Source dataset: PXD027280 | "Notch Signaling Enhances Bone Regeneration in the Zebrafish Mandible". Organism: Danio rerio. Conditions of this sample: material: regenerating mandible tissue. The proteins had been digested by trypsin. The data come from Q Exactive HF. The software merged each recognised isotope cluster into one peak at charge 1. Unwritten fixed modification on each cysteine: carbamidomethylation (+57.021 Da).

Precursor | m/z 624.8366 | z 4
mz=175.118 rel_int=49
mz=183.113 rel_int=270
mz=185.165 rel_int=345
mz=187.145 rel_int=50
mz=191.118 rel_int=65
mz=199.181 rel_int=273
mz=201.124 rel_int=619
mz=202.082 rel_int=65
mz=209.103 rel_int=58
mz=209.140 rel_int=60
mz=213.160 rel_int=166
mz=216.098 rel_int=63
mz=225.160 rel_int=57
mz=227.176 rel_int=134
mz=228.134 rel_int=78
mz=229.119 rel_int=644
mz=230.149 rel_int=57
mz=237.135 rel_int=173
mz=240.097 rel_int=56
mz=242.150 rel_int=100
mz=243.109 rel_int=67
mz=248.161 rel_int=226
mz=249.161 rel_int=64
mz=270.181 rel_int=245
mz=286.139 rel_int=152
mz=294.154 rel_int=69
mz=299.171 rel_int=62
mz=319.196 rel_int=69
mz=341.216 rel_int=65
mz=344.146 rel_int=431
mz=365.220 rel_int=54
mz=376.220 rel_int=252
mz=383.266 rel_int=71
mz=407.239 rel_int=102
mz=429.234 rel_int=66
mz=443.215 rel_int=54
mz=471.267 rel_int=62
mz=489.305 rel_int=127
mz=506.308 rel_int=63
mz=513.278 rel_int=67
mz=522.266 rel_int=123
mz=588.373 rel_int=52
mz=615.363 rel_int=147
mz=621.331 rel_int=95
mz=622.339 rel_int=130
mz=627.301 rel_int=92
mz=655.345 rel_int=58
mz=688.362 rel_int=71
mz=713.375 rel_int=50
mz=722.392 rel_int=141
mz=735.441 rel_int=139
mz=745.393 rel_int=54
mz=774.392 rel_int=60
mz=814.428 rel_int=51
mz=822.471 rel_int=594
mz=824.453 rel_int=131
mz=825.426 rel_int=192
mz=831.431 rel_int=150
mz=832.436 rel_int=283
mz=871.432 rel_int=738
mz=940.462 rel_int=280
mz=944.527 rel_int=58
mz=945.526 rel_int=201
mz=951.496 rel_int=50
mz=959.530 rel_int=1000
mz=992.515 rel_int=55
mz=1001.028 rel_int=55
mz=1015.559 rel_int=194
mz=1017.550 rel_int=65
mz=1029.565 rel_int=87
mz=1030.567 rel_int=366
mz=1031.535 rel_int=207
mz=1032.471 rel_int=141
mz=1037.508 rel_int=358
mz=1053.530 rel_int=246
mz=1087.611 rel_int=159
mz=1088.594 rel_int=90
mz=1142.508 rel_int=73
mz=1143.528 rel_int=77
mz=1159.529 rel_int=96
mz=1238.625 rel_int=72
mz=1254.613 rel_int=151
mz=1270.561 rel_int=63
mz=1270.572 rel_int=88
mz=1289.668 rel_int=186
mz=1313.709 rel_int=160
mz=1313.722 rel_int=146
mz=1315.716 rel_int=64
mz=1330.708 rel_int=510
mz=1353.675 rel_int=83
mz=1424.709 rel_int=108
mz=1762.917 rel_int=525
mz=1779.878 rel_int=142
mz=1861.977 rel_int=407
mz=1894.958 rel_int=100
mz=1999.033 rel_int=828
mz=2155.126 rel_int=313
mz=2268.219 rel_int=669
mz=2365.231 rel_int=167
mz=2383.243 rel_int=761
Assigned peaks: 248.161 [y2] | 319.196 [y3] | 376.220 [y4] | 489.305 [y5] | 588.373 [y6] | 735.441 [y7] | 822.471 [y8] | 959.530 [y9] | 1030.567 [y10] | 622.339 [y12++] | 1330.708 [y13] | 722.392 [y14++] | 824.453 [y16++] | 1762.917 [y17] | 1861.977 [y18] | 621.331 [y18+++] | 1999.033 [y19] | 2155.126 [y21] | 2268.219 [y22] | 2383.243 [y23] | 229.119 [b2] | 1053.530 [b10] | 230.149 [y2-H2O] | 471.267 [y9-H2O++] | 2365.231 [y23-H2O] | 831.431 [b8-H2O] | 201.124 [a2] | 185.165 [int(VI-CO)] | 202.082 [int(SN)] | 209.103 [int(AH)] | 209.140 [int(VH-CO)] | 213.160 [int(VI)] | 237.135 [int(VH)] | 242.150 [int(IGA)] | 270.181 [int(LGV)] | 286.139 [int(DLG)] | 294.154 [int(GVH)] | 341.216 [int(VIGA)] | 407.239 [int(LGVH)]
Matches:
1. IDLGVHVDGFISNVAHSFVIGATK, confident
Mods: none; Molecular formula: C114H178N30O33; Calculated mass: 2495.3173 Da; Share of listed intensity explained: 59%; Cleavages seen: 19 of 23; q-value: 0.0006; Source protein: Novel protein similar to human proliferation-associated 2G4 protein (PA2G4) (pa2g4a, Q8AW82); Residues: 107-130; Species: Danio rerio; Neutral mass: 2495.317 Da; Order taken from the database: G4-V5, G9-F10, N13-V14, T23-K24